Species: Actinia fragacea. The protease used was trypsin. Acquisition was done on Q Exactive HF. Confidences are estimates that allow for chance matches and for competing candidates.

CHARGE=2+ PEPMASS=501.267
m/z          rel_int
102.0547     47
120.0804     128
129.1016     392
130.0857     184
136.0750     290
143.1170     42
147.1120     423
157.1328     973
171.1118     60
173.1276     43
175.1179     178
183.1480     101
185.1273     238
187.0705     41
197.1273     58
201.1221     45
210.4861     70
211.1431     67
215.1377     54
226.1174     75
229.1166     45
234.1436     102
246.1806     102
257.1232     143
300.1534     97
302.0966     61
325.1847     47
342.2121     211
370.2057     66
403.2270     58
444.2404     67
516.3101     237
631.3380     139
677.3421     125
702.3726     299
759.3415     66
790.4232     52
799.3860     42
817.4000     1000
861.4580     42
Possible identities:
1. AIDADLVER	very strong
Elemental formula: C42H72N12O16; Intensity explained: 54%; Cleavages seen: 6 of 8; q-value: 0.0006
Identified fragments: immonium E 102.0547 | a2 157.1328 | y1 175.1179 | b2 185.1273 | DA internal 187.0705 | ID-CO internal 201.1221 | ID internal 229.1166 | b3 300.1534 | DAD internal 302.0966 | y3 403.2270 | y4 516.3101 | y5 631.3380 | y6 702.3726 | y7-H2O 799.3860 | y7 817.4000